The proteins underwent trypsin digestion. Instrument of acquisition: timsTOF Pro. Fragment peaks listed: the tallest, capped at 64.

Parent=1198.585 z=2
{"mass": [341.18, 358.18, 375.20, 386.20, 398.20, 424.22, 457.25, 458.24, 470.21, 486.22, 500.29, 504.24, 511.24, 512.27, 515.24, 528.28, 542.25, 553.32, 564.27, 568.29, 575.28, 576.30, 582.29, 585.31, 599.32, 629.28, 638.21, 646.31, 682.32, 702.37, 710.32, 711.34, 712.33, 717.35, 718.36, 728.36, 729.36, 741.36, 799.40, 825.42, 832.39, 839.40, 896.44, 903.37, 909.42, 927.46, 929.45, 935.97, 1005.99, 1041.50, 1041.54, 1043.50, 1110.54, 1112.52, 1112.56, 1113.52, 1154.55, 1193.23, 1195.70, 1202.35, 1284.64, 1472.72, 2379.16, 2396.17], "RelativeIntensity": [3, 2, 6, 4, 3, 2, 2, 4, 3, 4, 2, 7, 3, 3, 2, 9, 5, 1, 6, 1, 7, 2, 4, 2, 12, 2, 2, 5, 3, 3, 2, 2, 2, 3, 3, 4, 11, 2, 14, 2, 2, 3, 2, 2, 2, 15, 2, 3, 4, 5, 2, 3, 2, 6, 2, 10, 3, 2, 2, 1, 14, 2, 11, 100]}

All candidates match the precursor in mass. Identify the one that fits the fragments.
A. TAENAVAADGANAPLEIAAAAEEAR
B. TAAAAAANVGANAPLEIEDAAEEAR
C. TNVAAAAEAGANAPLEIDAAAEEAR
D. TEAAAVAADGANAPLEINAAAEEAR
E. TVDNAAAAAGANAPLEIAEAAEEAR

Pick C, TNVAAAAEAGANAPLEIDAAAEEAR. Per candidate, the matched b and y ions number 7 for A, 10 for B, 17 for C, 7 for D and 4 for E.

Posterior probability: 99%
Assigned peaks: {"358.18": "y3-NH3", "375.20": "y3", "386.20": "b4", "457.25": "b5", "486.22": "y4-H2O", "500.29": "a6", "504.24": "y4", "511.24": "b6-NH3", "528.28": "b6", "575.28": "y5", "582.29": "b7-NH3", "599.32": "b7", "629.28": "y6-NH3", "646.31": "y6", "711.34": "b8-NH3", "717.35": "y7", "728.36": "b8", "799.40": "b9", "832.39": "y8", "839.40": "b10-NH3", "927.46": "b11", "1005.99": "y21²⁺", "1041.50": "b12", "1112.52": "b13", "1284.64": "y12", "2396.17": "parent"}